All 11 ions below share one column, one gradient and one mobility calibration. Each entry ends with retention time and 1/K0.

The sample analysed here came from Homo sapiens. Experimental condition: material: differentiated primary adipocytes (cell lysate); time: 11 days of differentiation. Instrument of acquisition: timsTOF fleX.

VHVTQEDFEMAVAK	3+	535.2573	29.0	0.809
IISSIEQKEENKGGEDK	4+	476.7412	5.8	0.785
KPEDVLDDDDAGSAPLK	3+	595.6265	20.6	0.822
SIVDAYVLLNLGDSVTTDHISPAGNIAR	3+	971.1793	77.0	1.019
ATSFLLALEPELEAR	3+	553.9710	73.7	0.851
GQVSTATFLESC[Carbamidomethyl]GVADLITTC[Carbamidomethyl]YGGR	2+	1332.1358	72.7	1.303
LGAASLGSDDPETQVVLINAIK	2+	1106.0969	57.7	1.209
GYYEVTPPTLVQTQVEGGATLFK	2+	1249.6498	63.5	1.276
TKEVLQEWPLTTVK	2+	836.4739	41.8	1.085
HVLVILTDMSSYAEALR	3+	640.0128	71.1	0.896
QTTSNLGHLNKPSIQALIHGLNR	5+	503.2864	42.4	0.820